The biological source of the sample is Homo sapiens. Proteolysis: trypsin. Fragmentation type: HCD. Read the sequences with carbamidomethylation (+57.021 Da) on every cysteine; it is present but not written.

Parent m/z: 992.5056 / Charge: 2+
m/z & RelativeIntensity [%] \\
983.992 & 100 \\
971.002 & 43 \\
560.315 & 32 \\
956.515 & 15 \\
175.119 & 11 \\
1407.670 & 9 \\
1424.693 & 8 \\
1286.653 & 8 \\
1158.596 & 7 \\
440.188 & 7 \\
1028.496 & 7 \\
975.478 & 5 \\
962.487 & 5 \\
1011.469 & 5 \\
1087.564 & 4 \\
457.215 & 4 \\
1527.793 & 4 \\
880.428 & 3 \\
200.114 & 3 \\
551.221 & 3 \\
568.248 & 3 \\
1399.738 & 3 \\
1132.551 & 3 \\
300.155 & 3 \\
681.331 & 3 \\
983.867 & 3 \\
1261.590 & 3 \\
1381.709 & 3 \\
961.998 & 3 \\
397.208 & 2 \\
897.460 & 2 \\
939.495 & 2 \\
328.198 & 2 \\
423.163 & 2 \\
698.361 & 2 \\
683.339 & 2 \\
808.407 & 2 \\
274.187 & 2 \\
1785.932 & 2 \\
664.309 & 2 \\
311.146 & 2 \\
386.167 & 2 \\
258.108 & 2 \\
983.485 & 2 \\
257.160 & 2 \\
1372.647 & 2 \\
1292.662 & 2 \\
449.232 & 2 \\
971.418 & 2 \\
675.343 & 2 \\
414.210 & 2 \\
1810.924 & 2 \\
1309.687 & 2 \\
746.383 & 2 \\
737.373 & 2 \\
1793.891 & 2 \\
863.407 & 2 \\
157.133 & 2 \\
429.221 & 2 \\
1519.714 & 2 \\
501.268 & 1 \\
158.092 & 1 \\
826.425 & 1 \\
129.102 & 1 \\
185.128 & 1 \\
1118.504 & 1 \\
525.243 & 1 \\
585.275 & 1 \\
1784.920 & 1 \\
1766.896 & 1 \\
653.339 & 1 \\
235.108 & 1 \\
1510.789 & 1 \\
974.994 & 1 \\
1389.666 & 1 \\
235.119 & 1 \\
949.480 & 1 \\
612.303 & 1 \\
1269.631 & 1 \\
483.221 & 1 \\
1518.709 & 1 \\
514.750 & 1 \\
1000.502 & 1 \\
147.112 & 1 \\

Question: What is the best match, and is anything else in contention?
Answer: [+43.0058]-RQEQIQAMPLADSQAVR (0.99)

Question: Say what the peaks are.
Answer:
m/z 157.133: internal LA-CO
m/z 158.092: y1-NH3
m/z 175.119: y1
m/z 185.128: internal LA
m/z 200.114: b1
m/z 257.160: y2-NH3
m/z 258.108: internal QE
m/z 274.187: y2
m/z 300.155: internal LAD
m/z 311.146: b2-NH3
m/z 328.198: y3-NH3
m/z 386.167: internal QEQ
m/z 397.208: internal PLAD
m/z 429.221: a3
m/z 440.188: b3-NH3
m/z 457.215: b3
m/z 514.750: b8++
m/z 560.315: y5
m/z 568.248: b4-NH3
m/z 585.275: b4
m/z 612.303: internal PLADSQ
m/z 675.343: y6
m/z 681.331: b5-NH3
m/z 698.361: b5
m/z 746.383: y7
m/z 808.407: b6-H2O
m/z 826.425: b6
m/z 880.428: b7-NH3
m/z 897.460: b7
m/z 939.495: y9-NH3
m/z 956.515: y9
m/z 983.992: prec-NH3++
m/z 1000.502: a8
m/z 1011.469: b8-NH3
m/z 1028.496: b8
m/z 1087.564: y10
m/z 1158.596: y11
m/z 1269.631: y12-NH3
m/z 1286.653: y12
m/z 1309.687: b11
m/z 1381.709: y13-H2O
m/z 1399.738: y13
m/z 1407.670: b12-NH3
m/z 1424.693: b12
m/z 1510.789: y14-NH3
m/z 1527.793: y14
m/z 1766.896: y16-H2O
m/z 1784.920: y16
m/z 1785.932: y16 isotope

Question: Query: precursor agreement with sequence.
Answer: m/z calculated: 992.5051. Resulting error: +0.5 ppm.